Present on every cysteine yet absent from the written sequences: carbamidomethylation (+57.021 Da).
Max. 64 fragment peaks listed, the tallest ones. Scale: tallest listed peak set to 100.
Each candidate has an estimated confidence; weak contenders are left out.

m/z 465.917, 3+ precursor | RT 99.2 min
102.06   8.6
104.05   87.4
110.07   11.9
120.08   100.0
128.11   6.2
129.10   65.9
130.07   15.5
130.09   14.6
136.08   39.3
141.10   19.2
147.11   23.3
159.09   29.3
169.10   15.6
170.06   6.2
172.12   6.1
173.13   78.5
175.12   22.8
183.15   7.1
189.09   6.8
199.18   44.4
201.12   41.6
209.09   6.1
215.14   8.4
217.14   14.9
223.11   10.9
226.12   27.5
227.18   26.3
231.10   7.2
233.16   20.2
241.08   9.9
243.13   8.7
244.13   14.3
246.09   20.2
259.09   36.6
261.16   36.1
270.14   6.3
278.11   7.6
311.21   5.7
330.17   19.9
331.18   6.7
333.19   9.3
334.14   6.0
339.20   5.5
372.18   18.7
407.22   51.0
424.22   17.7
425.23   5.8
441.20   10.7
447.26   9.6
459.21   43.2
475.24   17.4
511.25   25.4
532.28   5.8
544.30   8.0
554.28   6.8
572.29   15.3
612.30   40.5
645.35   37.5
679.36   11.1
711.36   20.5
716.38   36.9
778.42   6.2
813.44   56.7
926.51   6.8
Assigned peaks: 147.11 [y1 +K], 261.16 [y2 +N], 424.22 [y3 +Y], 511.25 [y4 +S], 612.30 [y5 +T], 711.36 [y6 +V], 201.12 [b2 +SL], 330.17 [b3 +E], 459.21 [b4 +E], 572.29 [b5 +I], 129.10 [y1-H2O], 130.09 [y1-NH3], 244.13 [y2-NH3], 441.20 [b4-H2O], 554.28 [b5-H2O], 173.13 [a2], 544.30 [a5], 372.18 [LEE internal], 102.06 [imm E], 136.08 [imm Y]
Likeliest peptide: SLEEIIVTSYNK
Confidence in the match: 99%
Elemental formula: C62H102N14O22; Bonds covered: 10 of 11; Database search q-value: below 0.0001; Measured neutral mass: 1394.729 Da; Order not fixed by the main ion series: S1-L2

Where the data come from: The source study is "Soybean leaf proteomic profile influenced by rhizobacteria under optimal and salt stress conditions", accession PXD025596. The material is from Glycine max. The sample: material: leaf; setting: growth chamber, vermiculite; time: 28 days after planting. The digesting enzyme was trypsin. The instrument in this experiment was Q Exactive HF.